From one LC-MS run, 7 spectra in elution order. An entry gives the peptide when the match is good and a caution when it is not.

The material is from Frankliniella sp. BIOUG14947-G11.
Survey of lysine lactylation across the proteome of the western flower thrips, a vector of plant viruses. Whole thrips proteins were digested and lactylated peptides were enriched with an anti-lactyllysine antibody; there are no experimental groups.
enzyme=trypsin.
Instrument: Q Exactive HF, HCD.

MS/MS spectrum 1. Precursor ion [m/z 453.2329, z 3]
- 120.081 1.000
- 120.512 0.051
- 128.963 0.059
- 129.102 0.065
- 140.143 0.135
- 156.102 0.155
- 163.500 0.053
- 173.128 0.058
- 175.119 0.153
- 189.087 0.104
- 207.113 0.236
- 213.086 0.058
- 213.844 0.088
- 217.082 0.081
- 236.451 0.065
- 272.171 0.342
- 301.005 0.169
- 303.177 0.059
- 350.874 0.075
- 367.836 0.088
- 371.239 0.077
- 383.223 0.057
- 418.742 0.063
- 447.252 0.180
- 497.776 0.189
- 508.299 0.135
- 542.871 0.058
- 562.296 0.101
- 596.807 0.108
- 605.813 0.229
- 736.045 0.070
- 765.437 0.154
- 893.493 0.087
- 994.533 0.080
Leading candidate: FSETGAGK(+72.02)HVPR
Reliability: good, 90%
Formula: C59H92N18O19
Fragment matches:
- 120.081 1.000 F immonium
- 120.512 0.051 unassigned
- 128.963 0.059 unassigned
- 129.102 0.065 unassigned
- 140.143 0.135 unassigned
- 156.102 0.155 unassigned
- 163.500 0.053 unassigned
- 173.128 0.058 unassigned
- 175.119 0.153 y1+
- 189.087 0.104 internal SE-CO
- 207.113 0.236 a2+
- 213.086 0.058 unassigned
- 213.844 0.088 unassigned
- 217.082 0.081 internal SE
- 236.451 0.065 unassigned
- 272.171 0.342 y2+
- 301.005 0.169 unassigned
- 303.177 0.059 unassigned
- 350.874 0.075 unassigned
- 367.836 0.088 unassigned
- 371.239 0.077 y3+
- 383.223 0.057 y6++
- 418.742 0.063 y7++
- 447.252 0.180 y8++
- 497.776 0.189 y9++
- 508.299 0.135 y4+
- 542.871 0.058 unassigned
- 562.296 0.101 y10++
- 596.807 0.108 y11-H2O++
- 605.813 0.229 y11++
- 736.045 0.070 unassigned
- 765.437 0.154 y6+
- 893.493 0.087 y8+
- 994.533 0.080 y9+

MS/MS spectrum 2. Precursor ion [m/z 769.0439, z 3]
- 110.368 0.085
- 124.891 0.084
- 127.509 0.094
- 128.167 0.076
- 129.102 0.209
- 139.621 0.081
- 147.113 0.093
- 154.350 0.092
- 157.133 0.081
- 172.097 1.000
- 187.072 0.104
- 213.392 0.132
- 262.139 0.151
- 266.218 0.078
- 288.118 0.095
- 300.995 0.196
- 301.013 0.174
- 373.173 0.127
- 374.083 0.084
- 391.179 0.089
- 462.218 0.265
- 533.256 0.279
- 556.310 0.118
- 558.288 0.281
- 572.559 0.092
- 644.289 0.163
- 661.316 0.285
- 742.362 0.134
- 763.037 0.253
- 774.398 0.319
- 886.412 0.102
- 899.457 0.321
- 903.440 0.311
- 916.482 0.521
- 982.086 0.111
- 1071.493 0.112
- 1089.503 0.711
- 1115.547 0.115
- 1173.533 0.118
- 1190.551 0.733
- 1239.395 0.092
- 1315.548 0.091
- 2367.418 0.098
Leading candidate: KLQGETNQK(+86.04)TGEELQAAEDK via the M+2 peak
Reliability: tentative, 40%
Alternatives: KLQGETN(+0.98)QK(+86.04)TGEELQAAEDK via the M+1 peak - tentative, 40%; KLQGETNQ(+0.98)K(+86.04)TGEELQAAEDK via the M+1 peak - speculative, 10%
The 1 Da shift has two readings: isotope or deamidation.
Fragment matches, assuming the first:
- 110.368 0.085 unassigned
- 124.891 0.084 unassigned
- 127.509 0.094 unassigned
- 128.167 0.076 unassigned
- 129.102 0.209 y1-H2O+
- 139.621 0.081 unassigned
- 147.113 0.093 y1+
- 154.350 0.092 unassigned
- 157.133 0.081 unassigned
- 172.097 1.000 unassigned
- 187.072 0.104 internal GE
- 213.392 0.132 unassigned
- 262.139 0.151 y2+
- 266.218 0.078 unassigned
- 288.118 0.095 internal GET
- 300.995 0.196 unassigned
- 301.013 0.174 unassigned
- 373.173 0.127 y3-H2O+
- 374.083 0.084 unassigned
- 391.179 0.089 y3+
- 462.218 0.265 y4+
- 533.256 0.279 y5+
- 556.310 0.118 b5+
- 558.288 0.281 internal TNQK(+86.04)
- 572.559 0.092 unassigned
- 644.289 0.163 y6-NH3+
- 661.316 0.285 y6+
- 742.362 0.134 unassigned
- 763.037 0.253 unassigned
- 774.398 0.319 y7+
- 886.412 0.102 y8-NH3+
- 899.457 0.321 b8+
- 903.440 0.311 y8+
- 916.482 0.521 unassigned
- 982.086 0.111 unassigned
- 1071.493 0.112 y10-H2O+
- 1089.503 0.711 y10+
- 1115.547 0.115 unassigned
- 1173.533 0.118 y11-NH3+
- 1190.551 0.733 y11+
- 1239.395 0.092 unassigned
- 1315.548 0.091 unassigned
- 2367.418 0.098 unassigned

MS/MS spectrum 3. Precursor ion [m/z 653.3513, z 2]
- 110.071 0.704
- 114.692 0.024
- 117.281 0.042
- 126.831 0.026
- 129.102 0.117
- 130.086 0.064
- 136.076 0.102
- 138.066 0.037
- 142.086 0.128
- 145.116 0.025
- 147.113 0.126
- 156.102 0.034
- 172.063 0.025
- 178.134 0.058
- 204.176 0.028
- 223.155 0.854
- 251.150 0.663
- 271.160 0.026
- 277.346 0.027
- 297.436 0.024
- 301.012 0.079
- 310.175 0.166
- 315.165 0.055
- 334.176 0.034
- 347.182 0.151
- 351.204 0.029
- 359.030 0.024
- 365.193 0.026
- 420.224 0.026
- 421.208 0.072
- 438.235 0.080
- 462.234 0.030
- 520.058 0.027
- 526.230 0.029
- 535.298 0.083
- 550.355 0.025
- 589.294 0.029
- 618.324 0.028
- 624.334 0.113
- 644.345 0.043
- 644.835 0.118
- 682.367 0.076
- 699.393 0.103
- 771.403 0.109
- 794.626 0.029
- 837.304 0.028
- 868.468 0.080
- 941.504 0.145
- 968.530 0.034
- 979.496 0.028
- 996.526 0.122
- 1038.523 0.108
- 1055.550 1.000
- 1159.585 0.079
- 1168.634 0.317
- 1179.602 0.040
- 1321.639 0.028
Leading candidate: HINGLFK(+58.01)QYK
Reliability: fair, 75%
Fragment matches:
- 110.071 0.704 H immonium
- 114.692 0.024 unassigned
- 117.281 0.042 unassigned
- 126.831 0.026 unassigned
- 129.102 0.117 y1-H2O+
- 130.086 0.064 y1-NH3+
- 136.076 0.102 Y immonium
- 138.066 0.037 unassigned
- 142.086 0.128 unassigned
- 145.116 0.025 unassigned
- 147.113 0.126 y1+
- 156.102 0.034 unassigned
- 172.063 0.025 unassigned
- 178.134 0.058 unassigned
- 204.176 0.028 unassigned
- 223.155 0.854 a2+
- 251.150 0.663 b2+
- 271.160 0.026 unassigned
- 277.346 0.027 unassigned
- 297.436 0.024 unassigned
- 301.012 0.079 unassigned
- 310.175 0.166 y2+
- 315.165 0.055 internal K(+58.01)Q
- 334.176 0.034 internal FK(+58.01)
- 347.182 0.151 b3-H2O+
- 351.204 0.029 unassigned
- 359.030 0.024 unassigned
- 365.193 0.026 b3+
- 420.224 0.026 y3-H2O+
- 421.208 0.072 y3-NH3+
- 438.235 0.080 y3+
- 462.234 0.030 internal FK(+58.01)Q
- 520.058 0.027 unassigned
- 526.230 0.029 unassigned
- 535.298 0.083 b5+
- 550.355 0.025 unassigned
- 589.294 0.029 unassigned
- 618.324 0.028 unassigned
- 624.334 0.113 y4+
- 644.345 0.043 p-H2O++
- 644.835 0.118 p-NH3++
- 682.367 0.076 b6+
- 699.393 0.103 unassigned
- 771.403 0.109 y5+
- 794.626 0.029 unassigned
- 837.304 0.028 unassigned
- 868.468 0.080 b7+
- 941.504 0.145 y7+
- 968.530 0.034 a8+
- 979.496 0.028 b8-NH3+
- 996.526 0.122 b8+
- 1038.523 0.108 y8-NH3+
- 1055.550 1.000 y8+
- 1159.585 0.079 b9+
- 1168.634 0.317 y9+
- 1179.602 0.040 unassigned
- 1321.639 0.028 unassigned

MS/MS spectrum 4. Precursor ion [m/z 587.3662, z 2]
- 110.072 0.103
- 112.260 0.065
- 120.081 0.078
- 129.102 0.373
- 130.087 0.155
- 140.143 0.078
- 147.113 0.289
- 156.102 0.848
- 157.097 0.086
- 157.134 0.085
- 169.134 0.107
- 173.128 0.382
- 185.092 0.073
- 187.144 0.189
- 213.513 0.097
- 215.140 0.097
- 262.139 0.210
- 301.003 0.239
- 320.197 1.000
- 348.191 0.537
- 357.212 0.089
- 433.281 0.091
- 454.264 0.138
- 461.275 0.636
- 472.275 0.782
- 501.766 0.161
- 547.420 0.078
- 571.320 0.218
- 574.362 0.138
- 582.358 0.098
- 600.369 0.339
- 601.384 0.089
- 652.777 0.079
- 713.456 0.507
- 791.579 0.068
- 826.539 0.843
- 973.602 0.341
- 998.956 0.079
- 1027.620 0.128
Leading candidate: K(+72.02)FIIKPIDK
Reliability: good, 90%
Formula: C57H96N12O14
Fragment matches:
- 110.072 0.103 unassigned
- 112.260 0.065 unassigned
- 120.081 0.078 F immonium
- 129.102 0.373 y1-H2O+
- 130.087 0.155 y1-NH3+
- 140.143 0.078 unassigned
- 147.113 0.289 y1+
- 156.102 0.848 unassigned
- 157.097 0.086 unassigned
- 157.134 0.085 unassigned
- 169.134 0.107 unassigned
- 173.128 0.382 a1+
- 185.092 0.073 unassigned
- 187.144 0.189 unassigned
- 213.513 0.097 unassigned
- 215.140 0.097 unassigned
- 262.139 0.210 y2+
- 301.003 0.239 unassigned
- 320.197 1.000 a2+
- 348.191 0.537 b2+
- 357.212 0.089 y3-H2O+
- 433.281 0.091 a3+
- 454.264 0.138 y4-H2O+
- 461.275 0.636 b3+
- 472.275 0.782 y4+
- 501.766 0.161 unassigned
- 547.420 0.078 unassigned
- 571.320 0.218 unassigned
- 574.362 0.138 b4+
- 582.358 0.098 y5-H2O+
- 600.369 0.339 y5+
- 601.384 0.089 unassigned
- 652.777 0.079 unassigned
- 713.456 0.507 y6+
- 791.579 0.068 unassigned
- 826.539 0.843 y7+
- 973.602 0.341 y8+
- 998.956 0.079 unassigned
- 1027.620 0.128 b8+

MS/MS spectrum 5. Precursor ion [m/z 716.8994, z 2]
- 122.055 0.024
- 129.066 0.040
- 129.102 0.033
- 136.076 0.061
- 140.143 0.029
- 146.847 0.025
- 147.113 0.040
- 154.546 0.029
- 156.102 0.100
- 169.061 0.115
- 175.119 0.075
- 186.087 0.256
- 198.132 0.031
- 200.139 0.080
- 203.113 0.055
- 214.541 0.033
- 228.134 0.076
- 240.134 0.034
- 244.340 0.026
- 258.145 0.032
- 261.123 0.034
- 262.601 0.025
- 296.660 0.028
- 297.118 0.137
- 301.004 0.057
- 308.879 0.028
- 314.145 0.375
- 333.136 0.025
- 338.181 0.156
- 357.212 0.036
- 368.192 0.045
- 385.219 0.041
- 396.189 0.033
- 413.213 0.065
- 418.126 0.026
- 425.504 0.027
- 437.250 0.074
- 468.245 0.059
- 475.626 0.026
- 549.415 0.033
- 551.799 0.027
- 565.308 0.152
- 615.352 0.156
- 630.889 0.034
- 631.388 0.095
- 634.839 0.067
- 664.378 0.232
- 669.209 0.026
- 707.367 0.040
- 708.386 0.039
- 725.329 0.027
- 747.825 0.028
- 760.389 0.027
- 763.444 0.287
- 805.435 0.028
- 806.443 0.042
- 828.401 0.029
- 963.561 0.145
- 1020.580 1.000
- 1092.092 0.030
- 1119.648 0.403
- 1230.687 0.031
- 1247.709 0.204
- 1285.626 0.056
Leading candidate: GQQVGK(+72.02)VVQVYR
Reliability: good, 90%
Formula: C63H105N19O19
Fragment matches:
- 122.055 0.024 unassigned
- 129.066 0.040 unassigned
- 129.102 0.033 unassigned
- 136.076 0.061 Y immonium
- 140.143 0.029 unassigned
- 146.847 0.025 unassigned
- 147.113 0.040 unassigned
- 154.546 0.029 unassigned
- 156.102 0.100 unassigned
- 169.061 0.115 b2-NH3+
- 175.119 0.075 y1+
- 186.087 0.256 b2+
- 198.132 0.031 unassigned
- 200.139 0.080 internal QV-CO
- 203.113 0.055 unassigned
- 214.541 0.033 unassigned
- 228.134 0.076 internal QV
- 240.134 0.034 unassigned
- 244.340 0.026 unassigned
- 258.145 0.032 internal GK(+72.02)
- 261.123 0.034 unassigned
- 262.601 0.025 unassigned
- 296.660 0.028 unassigned
- 297.118 0.137 b3-NH3+
- 301.004 0.057 unassigned
- 308.879 0.028 unassigned
- 314.145 0.375 b3+
- 333.136 0.025 unassigned
- 338.181 0.156 y2+
- 357.212 0.036 internal VGK(+72.02)
- 368.192 0.045 unassigned
- 385.219 0.041 a4+
- 396.189 0.033 b4-NH3+
- 413.213 0.065 b4+
- 418.126 0.026 unassigned
- 425.504 0.027 unassigned
- 437.250 0.074 y3+
- 468.245 0.059 unassigned
- 475.626 0.026 unassigned
- 549.415 0.033 unassigned
- 551.799 0.027 unassigned
- 565.308 0.152 y4+
- 615.352 0.156 unassigned
- 630.889 0.034 unassigned
- 631.388 0.095 unassigned
- 634.839 0.067 unassigned
- 664.378 0.232 y5+
- 669.209 0.026 unassigned
- 707.367 0.040 unassigned
- 708.386 0.039 p-NH3++
- 725.329 0.027 unassigned
- 747.825 0.028 unassigned
- 760.389 0.027 unassigned
- 763.444 0.287 y6+
- 805.435 0.028 unassigned
- 806.443 0.042 unassigned
- 828.401 0.029 unassigned
- 963.561 0.145 y7+
- 1020.580 1.000 y8+
- 1092.092 0.030 unassigned
- 1119.648 0.403 y9+
- 1230.687 0.031 y10-NH3+
- 1247.709 0.204 y10+
- 1285.626 0.056 unassigned

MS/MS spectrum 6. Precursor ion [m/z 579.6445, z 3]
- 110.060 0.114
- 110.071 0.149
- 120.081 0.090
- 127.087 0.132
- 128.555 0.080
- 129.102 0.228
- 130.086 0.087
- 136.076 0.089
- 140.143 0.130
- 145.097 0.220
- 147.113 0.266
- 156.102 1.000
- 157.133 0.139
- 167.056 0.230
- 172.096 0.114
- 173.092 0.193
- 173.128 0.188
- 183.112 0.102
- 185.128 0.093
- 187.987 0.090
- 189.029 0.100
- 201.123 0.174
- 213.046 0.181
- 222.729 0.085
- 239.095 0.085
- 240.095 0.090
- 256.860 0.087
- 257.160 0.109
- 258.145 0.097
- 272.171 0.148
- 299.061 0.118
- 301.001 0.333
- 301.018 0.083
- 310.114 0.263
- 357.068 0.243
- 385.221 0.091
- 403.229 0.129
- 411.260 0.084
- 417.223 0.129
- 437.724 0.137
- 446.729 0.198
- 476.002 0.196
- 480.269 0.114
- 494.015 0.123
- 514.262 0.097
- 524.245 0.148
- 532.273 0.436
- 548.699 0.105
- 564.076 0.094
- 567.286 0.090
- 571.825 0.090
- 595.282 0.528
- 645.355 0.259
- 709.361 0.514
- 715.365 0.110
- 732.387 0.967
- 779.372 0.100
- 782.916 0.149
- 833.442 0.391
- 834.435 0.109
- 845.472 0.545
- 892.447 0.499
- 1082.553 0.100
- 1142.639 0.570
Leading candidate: ATGDHLPK(+72.02)LSLEQQK
Reliability: good, 90%
Formula: C75H125N21O26
Fragment matches:
- 110.060 0.114 unassigned
- 110.071 0.149 H immonium
- 120.081 0.090 unassigned
- 127.087 0.132 unassigned
- 128.555 0.080 unassigned
- 129.102 0.228 y1-H2O+
- 130.086 0.087 y1-NH3+
- 136.076 0.089 unassigned
- 140.143 0.130 unassigned
- 145.097 0.220 a2+
- 147.113 0.266 y1+
- 156.102 1.000 unassigned
- 157.133 0.139 unassigned
- 167.056 0.230 unassigned
- 172.096 0.114 unassigned
- 173.092 0.193 b2+
- 173.128 0.188 internal LS-CO
- 183.112 0.102 internal LS-H2O
- 185.128 0.093 unassigned
- 187.987 0.090 unassigned
- 189.029 0.100 unassigned
- 201.123 0.174 internal LS
- 213.046 0.181 unassigned
- 222.729 0.085 unassigned
- 239.095 0.085 unassigned
- 240.095 0.090 unassigned
- 256.860 0.087 unassigned
- 257.160 0.109 y2-H2O+
- 258.145 0.097 y2-NH3+
- 272.171 0.148 unassigned
- 299.061 0.118 unassigned
- 301.001 0.333 unassigned
- 301.018 0.083 unassigned
- 310.114 0.263 internal GDH
- 357.068 0.243 unassigned
- 385.221 0.091 y3-H2O+
- 403.229 0.129 y3+
- 411.260 0.084 internal LPK(+72.02)
- 417.223 0.129 unassigned
- 437.724 0.137 b8-H2O++
- 446.729 0.198 b8++
- 476.002 0.196 unassigned
- 480.269 0.114 unassigned
- 494.015 0.123 unassigned
- 514.262 0.097 y4-H2O+
- 524.245 0.148 unassigned
- 532.273 0.436 y4+
- 548.699 0.105 unassigned
- 564.076 0.094 unassigned
- 567.286 0.090 a6+
- 571.825 0.090 y9++
- 595.282 0.528 b6+
- 645.355 0.259 y5+
- 709.361 0.514 unassigned
- 715.365 0.110 y6-NH3+
- 732.387 0.967 y6+
- 779.372 0.100 unassigned
- 782.916 0.149 y13++
- 833.442 0.391 y14++
- 834.435 0.109 unassigned
- 845.472 0.545 y7+
- 892.447 0.499 b8+
- 1082.553 0.100 unassigned
- 1142.639 0.570 y9+

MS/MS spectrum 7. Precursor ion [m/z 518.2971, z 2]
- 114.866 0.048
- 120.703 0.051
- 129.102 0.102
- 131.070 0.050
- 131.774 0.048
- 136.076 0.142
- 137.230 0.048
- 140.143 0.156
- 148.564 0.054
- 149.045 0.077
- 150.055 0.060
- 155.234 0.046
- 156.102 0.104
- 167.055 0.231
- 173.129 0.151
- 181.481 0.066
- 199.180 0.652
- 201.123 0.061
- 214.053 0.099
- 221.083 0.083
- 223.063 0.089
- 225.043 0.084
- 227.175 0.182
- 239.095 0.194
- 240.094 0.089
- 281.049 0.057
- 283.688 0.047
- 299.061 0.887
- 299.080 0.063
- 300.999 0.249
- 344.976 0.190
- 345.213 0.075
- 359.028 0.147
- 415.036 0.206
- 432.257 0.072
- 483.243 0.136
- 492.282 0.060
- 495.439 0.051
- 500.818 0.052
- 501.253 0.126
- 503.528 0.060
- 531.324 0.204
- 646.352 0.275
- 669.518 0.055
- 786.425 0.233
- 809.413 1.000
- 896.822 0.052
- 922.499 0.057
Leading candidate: LIYDVK(+72.02)GR
Reliability: good, 90%
Formula: C47H78N12O14
Fragment matches:
- 114.866 0.048 unassigned
- 120.703 0.051 unassigned
- 129.102 0.102 unassigned
- 131.070 0.050 unassigned
- 131.774 0.048 unassigned
- 136.076 0.142 Y immonium
- 137.230 0.048 unassigned
- 140.143 0.156 unassigned
- 148.564 0.054 unassigned
- 149.045 0.077 unassigned
- 150.055 0.060 unassigned
- 155.234 0.046 unassigned
- 156.102 0.104 unassigned
- 167.055 0.231 unassigned
- 173.129 0.151 unassigned
- 181.481 0.066 unassigned
- 199.180 0.652 a2+
- 201.123 0.061 unassigned
- 214.053 0.099 unassigned
- 221.083 0.083 unassigned
- 223.063 0.089 unassigned
- 225.043 0.084 unassigned
- 227.175 0.182 b2+
- 239.095 0.194 unassigned
- 240.094 0.089 unassigned
- 281.049 0.057 unassigned
- 283.688 0.047 unassigned
- 299.061 0.887 unassigned
- 299.080 0.063 unassigned
- 300.999 0.249 unassigned
- 344.976 0.190 unassigned
- 345.213 0.075 unassigned
- 359.028 0.147 unassigned
- 415.036 0.206 unassigned
- 432.257 0.072 y3+
- 483.243 0.136 unassigned
- 492.282 0.060 unassigned
- 495.439 0.051 unassigned
- 500.818 0.052 unassigned
- 501.253 0.126 unassigned
- 503.528 0.060 unassigned
- 531.324 0.204 y4+
- 646.352 0.275 y5+
- 669.518 0.055 unassigned
- 786.425 0.233 unassigned
- 809.413 1.000 y6+
- 896.822 0.052 unassigned
- 922.499 0.057 y7+